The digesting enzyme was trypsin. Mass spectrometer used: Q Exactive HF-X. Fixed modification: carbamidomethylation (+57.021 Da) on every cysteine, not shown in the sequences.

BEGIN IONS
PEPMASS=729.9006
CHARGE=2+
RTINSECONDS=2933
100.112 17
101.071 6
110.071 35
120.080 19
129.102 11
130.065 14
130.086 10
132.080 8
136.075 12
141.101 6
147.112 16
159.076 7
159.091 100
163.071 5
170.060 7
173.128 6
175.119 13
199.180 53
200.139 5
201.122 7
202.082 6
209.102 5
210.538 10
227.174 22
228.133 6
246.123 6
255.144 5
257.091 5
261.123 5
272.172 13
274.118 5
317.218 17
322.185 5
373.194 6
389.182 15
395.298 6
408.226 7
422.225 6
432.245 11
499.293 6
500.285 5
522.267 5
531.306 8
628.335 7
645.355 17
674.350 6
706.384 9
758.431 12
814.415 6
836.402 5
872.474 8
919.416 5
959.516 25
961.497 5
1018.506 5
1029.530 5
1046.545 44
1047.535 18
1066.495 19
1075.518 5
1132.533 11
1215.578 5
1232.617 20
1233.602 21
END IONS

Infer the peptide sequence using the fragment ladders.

The precursor, m/z 729.9006 with charge state 2+, has neutral mass 1457.787 Da.

Stepping through the y ions from the C-terminus, beginning from water plus a proton (19.018):
y1 147.112: +128.094 = K
y3 317.218: +170.106 = a gap that may be A + V, or G + L/I (this step gives no order)
y4 432.245: +115.027 = D
y5 531.306: +99.061 = V
y6 645.355: +114.049 = N
y7 758.431: +113.076 = L/I
y8 872.474: +114.043 = N
y9 959.516: +87.042 = S
y10 1046.545: +87.029 = S
y11 1232.617: +186.072 = W
Gap between the last y ion and the whole peptide (MH+): 226.18 = maybe L/I + L/I

The b-ion series, read from the N-terminus, with a start of 1.007 (one proton):
b2 227.174: +226.167 = maybe L/I + L/I
b4 500.285: +273.111 = a gap that may be C(+57.02) + L/I, or S + W (this step gives no order)

Combined: [226.167 Da]WSSNLNVD[170.106 Da]K. These steps give only the mass of each gap. L is written for L/I.

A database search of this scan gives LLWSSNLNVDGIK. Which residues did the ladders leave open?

- LL: calculated 226.168, observed 226.167
- GI: calculated 170.106, observed 170.106
The whole peptide comes to 1457.788 Da, against 1457.787 measured.

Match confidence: 99%
Ions assigned: 159.09 W immonium; 199.18 a2; 1046.55 y10; 959.52 y9; 227.17 b2; 1232.62 y11; 317.22 y3; 645.36 y6; 147.11 y1; 758.43 y7; 129.10 y1-H2O; 432.25 y4; 130.09 y1-NH3; 872.47 y8; 531.31 y5; 628.34 y6-NH3; 246.12 internal WS-CO; 228.13 internal NL; 202.08 internal SN; 1029.53 y10-NH3; 274.12 internal WS; 1215.58 y11-NH3; 200.14 internal NL-CO; 500.29 b4